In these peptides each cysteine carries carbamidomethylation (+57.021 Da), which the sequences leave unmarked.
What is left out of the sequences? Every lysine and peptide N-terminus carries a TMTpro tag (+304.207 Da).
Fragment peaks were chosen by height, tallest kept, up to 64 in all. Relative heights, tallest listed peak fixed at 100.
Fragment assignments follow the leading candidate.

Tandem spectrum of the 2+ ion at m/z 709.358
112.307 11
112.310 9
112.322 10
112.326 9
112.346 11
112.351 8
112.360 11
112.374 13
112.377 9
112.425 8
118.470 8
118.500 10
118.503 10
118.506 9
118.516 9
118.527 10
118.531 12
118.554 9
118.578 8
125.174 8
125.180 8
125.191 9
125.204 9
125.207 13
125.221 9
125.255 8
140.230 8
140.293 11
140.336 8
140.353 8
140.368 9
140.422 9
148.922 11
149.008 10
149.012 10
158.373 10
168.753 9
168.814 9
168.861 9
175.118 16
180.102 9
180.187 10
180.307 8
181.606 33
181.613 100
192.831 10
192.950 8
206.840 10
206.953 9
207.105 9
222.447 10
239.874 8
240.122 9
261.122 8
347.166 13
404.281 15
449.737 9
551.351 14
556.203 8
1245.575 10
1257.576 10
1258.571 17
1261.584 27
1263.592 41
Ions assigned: {"175.118": "y_1", "404.281": "b_1", "551.351": "b_2", "347.166": "y_3"}
Potential peptides:
1. VFPYMEGDR, probability 0.90
Formula: C58[13C]7H97N13[15N]2O18S
Intensity explained: 7%
Protein match: Histone-lysine N-methyltransferase NSD2 (NSD2, O96028)
Position in protein: 936-944
Organism: Homo sapiens
Order not fixed by the main ion series: P3-E6, G7-D8

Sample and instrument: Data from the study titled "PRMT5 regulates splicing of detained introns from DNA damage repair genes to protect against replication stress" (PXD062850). The sample analysed here came from Homo sapiens. Recorded for this sample: material: Merkel cell carcinoma cells. Enzymatic digestion was performed using trypsin. The mass spectrometer used was Orbitrap Eclipse, with HCD as the fragmentation method.